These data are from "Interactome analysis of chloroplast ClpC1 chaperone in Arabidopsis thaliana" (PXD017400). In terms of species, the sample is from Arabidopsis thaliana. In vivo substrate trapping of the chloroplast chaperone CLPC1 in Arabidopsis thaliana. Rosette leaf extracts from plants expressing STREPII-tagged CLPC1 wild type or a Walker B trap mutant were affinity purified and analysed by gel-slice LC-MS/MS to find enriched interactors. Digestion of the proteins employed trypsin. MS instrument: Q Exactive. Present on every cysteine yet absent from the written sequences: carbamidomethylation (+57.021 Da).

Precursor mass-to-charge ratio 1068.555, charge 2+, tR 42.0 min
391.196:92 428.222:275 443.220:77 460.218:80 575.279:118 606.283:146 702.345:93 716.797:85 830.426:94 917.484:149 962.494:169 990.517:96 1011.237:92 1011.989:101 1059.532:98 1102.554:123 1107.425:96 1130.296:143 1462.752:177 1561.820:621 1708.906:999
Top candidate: NTLNYLTAASAVKDVFPSQP (fairly confident)
Modified residues: none; Theoretical neutral mass: 2135.0899 Da; Measured neutral mass: 2135.095 Da; Stretches of unproven order: N1-N4, L6-A9, S10-V12, K13-D14, P17-P20
Peak labels: int(LNY) (391.196), y4 (428.222), b4 (443.220), int(FPSQ) (460.218), y5 (575.279), b5 (606.283), b6-NH3 (702.345), y8 (917.484), b9 (962.494), prec-H2O++ (1059.532), b11-H2O (1102.554), b14 (1462.752), b15 (1561.820), b16 (1708.906)